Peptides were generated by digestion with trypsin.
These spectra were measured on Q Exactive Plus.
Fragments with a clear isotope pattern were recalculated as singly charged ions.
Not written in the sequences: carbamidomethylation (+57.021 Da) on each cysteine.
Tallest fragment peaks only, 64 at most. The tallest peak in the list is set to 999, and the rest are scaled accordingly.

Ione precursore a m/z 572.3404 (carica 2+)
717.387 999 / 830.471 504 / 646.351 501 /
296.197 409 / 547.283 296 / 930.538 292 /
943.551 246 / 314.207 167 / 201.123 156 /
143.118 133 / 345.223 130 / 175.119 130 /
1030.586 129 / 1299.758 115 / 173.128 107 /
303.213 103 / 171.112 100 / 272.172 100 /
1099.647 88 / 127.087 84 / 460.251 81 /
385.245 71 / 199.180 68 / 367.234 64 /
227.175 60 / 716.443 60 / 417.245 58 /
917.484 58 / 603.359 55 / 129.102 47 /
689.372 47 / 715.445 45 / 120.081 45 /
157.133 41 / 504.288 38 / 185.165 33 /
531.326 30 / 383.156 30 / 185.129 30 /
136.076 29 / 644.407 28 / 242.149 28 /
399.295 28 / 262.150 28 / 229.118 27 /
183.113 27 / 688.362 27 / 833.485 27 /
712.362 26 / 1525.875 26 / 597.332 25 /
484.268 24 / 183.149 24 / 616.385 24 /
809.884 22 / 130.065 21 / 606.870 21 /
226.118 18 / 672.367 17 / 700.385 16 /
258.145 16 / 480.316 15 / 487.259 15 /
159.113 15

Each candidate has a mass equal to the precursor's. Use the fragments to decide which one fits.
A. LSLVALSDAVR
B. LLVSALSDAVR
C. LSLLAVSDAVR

Option: C; peptide: LSLLAVSDAVR. Matches (b and y ions) = 9 for A, 6 for B and 11 for C.

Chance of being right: 0.99
Ion assignments:
717.387,y7
830.471,y8
646.351,y6
296.197,b3-H2O
547.283,y5
943.551,y9
314.207,b3
201.123,b2
143.118,int AV-CO
345.223,y3
175.119,y1
1030.586,y10
173.128,a2
171.112,int AV
460.251,y4
385.245,int SLLA
199.180,int LL-CO
227.175,int LL
157.133,int LA-CO
185.129,int LA
183.113,b2-H2O
258.145,int AVS
480.316,b5-H2O